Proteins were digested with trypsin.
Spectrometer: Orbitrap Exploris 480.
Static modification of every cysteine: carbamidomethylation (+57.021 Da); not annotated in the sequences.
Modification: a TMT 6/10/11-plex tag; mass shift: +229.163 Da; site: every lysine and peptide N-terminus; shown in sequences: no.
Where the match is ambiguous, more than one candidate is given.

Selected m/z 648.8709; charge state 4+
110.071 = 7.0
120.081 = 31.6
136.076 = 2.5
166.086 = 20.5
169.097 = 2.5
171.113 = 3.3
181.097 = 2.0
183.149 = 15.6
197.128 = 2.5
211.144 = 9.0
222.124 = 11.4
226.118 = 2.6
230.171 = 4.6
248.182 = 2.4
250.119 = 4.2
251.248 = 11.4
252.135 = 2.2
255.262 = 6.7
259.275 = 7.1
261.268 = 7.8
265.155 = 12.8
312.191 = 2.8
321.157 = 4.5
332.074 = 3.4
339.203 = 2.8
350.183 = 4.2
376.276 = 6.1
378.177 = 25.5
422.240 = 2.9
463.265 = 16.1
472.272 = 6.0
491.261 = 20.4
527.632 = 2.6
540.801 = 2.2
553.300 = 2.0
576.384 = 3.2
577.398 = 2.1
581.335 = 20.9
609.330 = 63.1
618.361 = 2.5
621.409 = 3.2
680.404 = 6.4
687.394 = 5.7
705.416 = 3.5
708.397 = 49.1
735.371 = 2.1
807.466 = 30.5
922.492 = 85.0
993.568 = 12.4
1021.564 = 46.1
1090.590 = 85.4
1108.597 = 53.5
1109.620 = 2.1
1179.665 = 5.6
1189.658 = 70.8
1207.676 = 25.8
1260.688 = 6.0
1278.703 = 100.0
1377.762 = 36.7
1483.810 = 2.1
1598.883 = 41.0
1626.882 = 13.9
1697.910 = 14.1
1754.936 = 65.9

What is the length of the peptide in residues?
Its length is 23 residues.

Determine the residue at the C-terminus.
Phenylalanine, i.e. F.

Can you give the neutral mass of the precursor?
Computed: 2591.454 Da. Method: (m/z − 1.00728) × 4.

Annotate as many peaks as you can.
y1 (166.086); y2 (265.155); b2 (472.272); b3 (609.330); b4 (708.397); b5 (807.466); b6 (922.492); b7 (1021.564); b8 (1108.597); b9 (1207.676); b10 (1278.703); b11 (1377.762); y22-NH3++ (1109.620); b8-H2O (1090.590); b9-H2O (1189.658); b10-H2O (1260.688); a3 (581.335); a4 (680.404); a7 (993.568); a9 (1179.665); internal PA (169.097); internal VA (171.113); internal PI-CO (183.149); internal PI (211.144); internal PAG (226.118); internal ITP (312.191); internal PAGL (339.203); immonium H (110.071); immonium F (120.081); intact tag (230.171)

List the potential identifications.
QNHVVDVSVAVSTPAGLITPIVF, probability 0.99

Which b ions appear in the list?
b2, b3, b4, b5, b6, b7, b8, b9, b10 and b11.

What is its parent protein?
Dihydrolipoyllysine-residue acetyltransferase component of pyruvate dehydrogenase complex, mitochondrial (Dlat, Q8BMF4), residues 500 to 522.

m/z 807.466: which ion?
The peak at m/z 807.466 is assigned to b5, which represents the first 5 residues (QNHVV), charge 1+.

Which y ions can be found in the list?
y1 and y2.